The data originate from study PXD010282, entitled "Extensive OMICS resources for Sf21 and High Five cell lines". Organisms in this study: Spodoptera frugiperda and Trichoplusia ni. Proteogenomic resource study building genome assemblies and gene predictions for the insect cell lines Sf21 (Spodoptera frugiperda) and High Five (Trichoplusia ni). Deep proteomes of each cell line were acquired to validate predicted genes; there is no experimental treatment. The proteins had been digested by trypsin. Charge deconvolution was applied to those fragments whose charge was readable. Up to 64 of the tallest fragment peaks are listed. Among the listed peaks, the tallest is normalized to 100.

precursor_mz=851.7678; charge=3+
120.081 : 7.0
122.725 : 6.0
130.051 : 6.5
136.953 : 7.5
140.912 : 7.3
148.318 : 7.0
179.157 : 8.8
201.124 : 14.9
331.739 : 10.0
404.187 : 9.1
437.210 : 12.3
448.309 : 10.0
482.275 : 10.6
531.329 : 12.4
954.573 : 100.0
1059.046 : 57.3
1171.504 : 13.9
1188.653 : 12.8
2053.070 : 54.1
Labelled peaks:
120.08 immonium F
201.12 a_2
437.21 b_4
482.28 internal-PLRD
531.33 y_5
954.57 y_9
1059.05 y_19++
1188.65 y_11
2053.07 y_19-CH4SO
Proposed sequence: EVAHPLRDGM[Oxidation]NESFPNLVGLVSR (tentative, 60%)
Neutral mass: 2552.282 Da